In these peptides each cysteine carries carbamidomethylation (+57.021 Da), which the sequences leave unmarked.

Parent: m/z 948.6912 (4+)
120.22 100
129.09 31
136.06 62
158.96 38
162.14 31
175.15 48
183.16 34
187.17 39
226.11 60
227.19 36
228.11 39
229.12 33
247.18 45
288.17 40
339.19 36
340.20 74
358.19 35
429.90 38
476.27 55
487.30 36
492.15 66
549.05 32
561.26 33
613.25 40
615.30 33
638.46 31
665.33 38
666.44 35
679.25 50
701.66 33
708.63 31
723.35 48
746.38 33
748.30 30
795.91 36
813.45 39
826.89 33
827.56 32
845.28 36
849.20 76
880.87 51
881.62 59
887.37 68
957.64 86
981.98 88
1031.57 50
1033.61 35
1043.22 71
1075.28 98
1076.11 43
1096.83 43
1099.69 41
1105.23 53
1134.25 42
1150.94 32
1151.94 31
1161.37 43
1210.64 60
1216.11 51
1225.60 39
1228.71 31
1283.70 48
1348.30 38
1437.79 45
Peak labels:
- y1 +R, 175.15
- y5, 561.26
- y6 +F, 708.63
- y7 +H, 845.28
- y9 +GM, 1033.61
- y18^2, 981.98
- y19^2 +V, 1031.57
- y20^2 +S, 1075.28
- y23^2 +GTI, 1210.64
- b8, 723.35
- b11^2 +YPL, 549.05
- b12 +E, 1225.60
- F immonium, 120.22
- Y immonium, 136.06
Putative IDs:
#1 DGVHEAGGYPLEFGTISVSDGISM[+15.9949]GHEGMHFSLVSR [85%]
Modifications: oxidation on M24
Theoretical neutral mass: 3790.7356 Da
Mass error: +0.0 ppm
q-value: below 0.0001
Protein match: Dihydroxy-acid dehydratase (ilvD, I7FCR6)
Species: Mycolicibacterium smegmatis
Measured neutral mass: 3790.736 Da
Order not shown by the fragments: D1-G8, Y9-L11, G14-I16, S19-E27, G28-M29, S32-S35

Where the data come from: The sample comes from Mycolicibacterium smegmatis. Recorded for this sample: material: whole cells; medium: Middlebrook 7H9; time: mid-exponential phase (OD600 0.8); genotype: nagA deletion mutant. Protease: trypsin. What were the spectra measured on? Orbitrap Fusion. MS2 resolution: low (0.5 m/z tolerance).